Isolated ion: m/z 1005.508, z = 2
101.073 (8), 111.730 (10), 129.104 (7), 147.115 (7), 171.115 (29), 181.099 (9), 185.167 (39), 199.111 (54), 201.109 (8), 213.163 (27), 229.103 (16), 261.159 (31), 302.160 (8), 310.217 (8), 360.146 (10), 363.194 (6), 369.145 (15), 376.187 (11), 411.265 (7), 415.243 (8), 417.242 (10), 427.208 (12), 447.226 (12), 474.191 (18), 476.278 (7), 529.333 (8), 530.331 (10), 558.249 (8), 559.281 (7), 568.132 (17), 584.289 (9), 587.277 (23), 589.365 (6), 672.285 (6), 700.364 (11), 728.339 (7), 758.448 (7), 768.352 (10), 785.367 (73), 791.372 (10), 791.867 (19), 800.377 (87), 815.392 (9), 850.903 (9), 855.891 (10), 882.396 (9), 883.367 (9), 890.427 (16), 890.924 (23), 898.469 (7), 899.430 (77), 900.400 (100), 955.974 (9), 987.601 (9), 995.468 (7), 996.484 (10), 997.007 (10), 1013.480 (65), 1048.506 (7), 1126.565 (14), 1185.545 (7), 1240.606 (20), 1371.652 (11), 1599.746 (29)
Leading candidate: VLPTPMMNIIN[Deamidated]GGSHADNK (confident, 99%)
Chemical formula: C85H140N24O28S2
Matched intensity: 81%
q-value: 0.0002
Species: Carnobacterium divergens
Observed mass: 2009.001 Da
Stretches of unproven order: P5-M6, G13-S14
Fragment matches: 129.104 -> y(1)-H2O | 147.115 -> y(1) | 171.115 -> PT-CO internal | 181.099 -> PT-H2O internal | 185.167 -> a(2) | 199.111 -> PT internal | 201.109 -> PM-CO internal | 213.163 -> b(2) | 229.103 -> PM internal | 261.159 -> y(2) | 310.217 -> b(3) | 360.146 -> PMM internal | 376.187 -> y(3) | 411.265 -> b(4) | 427.208 -> PTPM internal | 447.226 -> y(4) | 474.191 -> PMMN internal | 558.249 -> PTPMM internal | 584.289 -> y(5) | 587.277 -> PMMNI internal | 700.364 -> PMMNII internal | 728.339 -> y(7) | 785.367 -> y(8) | 791.372 -> y(15)-H2O^2 | 791.867 -> y(15)-NH3^2 | 800.377 -> y(15)^2 | 850.903 -> y(16)^2 | 883.367 -> y(9)-NH3 | 890.427 -> y(17)-H2O^2 | 890.924 -> y(17)-NH3^2 | 899.430 -> y(17)^2 | 900.400 -> y(9) | 955.974 -> y(18)^2 | 995.468 -> y(10)-H2O | 1013.480 -> y(10) | 1126.565 -> y(11) | 1240.606 -> y(12) | 1371.652 -> y(13) | 1599.746 -> y(15)

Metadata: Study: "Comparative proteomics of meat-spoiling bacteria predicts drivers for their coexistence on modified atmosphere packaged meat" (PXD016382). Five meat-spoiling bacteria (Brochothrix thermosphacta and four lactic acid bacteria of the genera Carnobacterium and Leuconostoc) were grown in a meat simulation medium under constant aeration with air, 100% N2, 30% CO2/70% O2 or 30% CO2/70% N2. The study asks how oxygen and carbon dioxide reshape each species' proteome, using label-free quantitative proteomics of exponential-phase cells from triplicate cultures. The sample: material: bacterial cells; medium: meat simulation medium; time: exponential growth phase. Digest: trypsin. The peptide ions were fragmented by HCD; the mass spectrometer was Q Exactive HF-X.